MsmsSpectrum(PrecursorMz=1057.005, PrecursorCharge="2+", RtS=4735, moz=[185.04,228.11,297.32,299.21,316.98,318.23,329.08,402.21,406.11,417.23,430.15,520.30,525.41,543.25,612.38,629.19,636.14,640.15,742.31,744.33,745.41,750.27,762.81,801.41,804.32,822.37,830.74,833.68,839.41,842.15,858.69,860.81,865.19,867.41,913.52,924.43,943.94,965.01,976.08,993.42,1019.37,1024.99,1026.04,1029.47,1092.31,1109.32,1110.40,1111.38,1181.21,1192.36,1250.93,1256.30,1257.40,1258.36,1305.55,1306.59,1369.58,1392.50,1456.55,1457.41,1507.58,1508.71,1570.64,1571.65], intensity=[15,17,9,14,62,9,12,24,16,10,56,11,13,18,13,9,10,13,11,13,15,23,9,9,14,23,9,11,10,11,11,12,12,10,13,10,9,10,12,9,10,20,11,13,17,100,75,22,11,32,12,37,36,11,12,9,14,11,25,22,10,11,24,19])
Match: TTNIINSIM[Oxidation]PFDTENC[Carbamidomethyl]VK, high, 99%
Mods: oxidation on M9 and carbamidomethylation on C16; Theoretical neutral mass: 2111.9867 Da; Intensity explained: 55%; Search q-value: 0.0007; Species: Filifactor alocis; Observed mass: 2111.995 Da
Assignments: 185.04 = b2-18 | 228.11 = y2-18 | 316.98 = b3 | 402.21 = a4 | 406.11 = y3 | 430.15 = b4 | 520.30 = y4 | 543.25 = b5 | 629.19 = a6 or y10^2 | 744.33 = b7 | 750.27 = y6 | 839.41 = b8-18 | 865.19 = y7 | 1109.32 = y9 | 1110.40 = y9 iso1 | 1256.30 = y10 | 1257.40 = y10 iso1 | 1369.58 = y11 | 1456.55 = y12 | 1457.41 = y12 iso1 | 1570.64 = y13 | 1571.65 = y13 iso1

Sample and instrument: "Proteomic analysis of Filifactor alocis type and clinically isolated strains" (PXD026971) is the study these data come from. Derived from Filifactor alocis. Sample details: material: cells; medium: fastidious anaerobe agar; time: 3 days; extract: tryptic digest (PreOmics iST). The proteins underwent trypsin digestion. Instrument used: Orbitrap Fusion. Fragmentation used: HCD. Fragment m/z values are accurate only to about 0.5.